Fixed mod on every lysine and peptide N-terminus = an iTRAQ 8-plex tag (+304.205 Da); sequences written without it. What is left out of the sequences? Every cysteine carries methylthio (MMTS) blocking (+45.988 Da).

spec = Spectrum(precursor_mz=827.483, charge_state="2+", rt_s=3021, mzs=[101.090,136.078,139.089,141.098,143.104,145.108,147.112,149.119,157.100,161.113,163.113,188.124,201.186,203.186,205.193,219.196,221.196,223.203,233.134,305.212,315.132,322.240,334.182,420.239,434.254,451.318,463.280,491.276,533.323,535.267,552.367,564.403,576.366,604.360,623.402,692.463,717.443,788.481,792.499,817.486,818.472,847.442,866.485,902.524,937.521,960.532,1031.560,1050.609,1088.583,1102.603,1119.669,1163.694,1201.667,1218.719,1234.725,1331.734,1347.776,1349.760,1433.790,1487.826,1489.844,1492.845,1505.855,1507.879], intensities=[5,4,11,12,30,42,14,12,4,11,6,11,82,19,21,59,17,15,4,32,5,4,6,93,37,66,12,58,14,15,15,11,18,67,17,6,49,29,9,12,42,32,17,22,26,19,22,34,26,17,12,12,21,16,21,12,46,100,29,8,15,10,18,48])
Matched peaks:
y1 451.318
y2 552.367
y3 623.402
y5 866.485
y6 937.521
y7 1050.609
y8 1163.694
y9 1234.725
b1 420.239
b2 491.276
b3 604.360
b4 717.443
b5 788.481
b6 902.524
b7 1031.560
b8 1102.603
a2 463.280
a3 576.366
p-H2O^2 818.472
internal-ANE 315.132
intact tag 305.212
Suggested sequence: DAILANEATK (confidence 0.99)
Theoretical neutral mass: 1652.9559 Da
Cleavages seen: 9 of 9
Residues whose order the peaks leave open: none

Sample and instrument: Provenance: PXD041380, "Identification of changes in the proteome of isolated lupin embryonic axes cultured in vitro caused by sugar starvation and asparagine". The study covers Lupinus albus and Lupinus mutabilis. The study asks how sugar starvation and asparagine feeding change the proteome of lupin embryonic axes, with a focus on lipid breakdown, peroxisomes and autophagy. Embryonic axes of white lupin and Andean lupin were isolated from imbibed seeds and cultured for 96 h in the dark on Heller medium with or without 60 mM sucrose, each with or without 35 mM asparagine. Proteins were compared by multiplexed iTRAQ labelling in three independent experiments. Conditions of this sample: material: embryonic axes; time: 96 h in vitro culture; medium: Heller medium. The proteins were cleaved with trypsin. These spectra were measured on Q Exactive.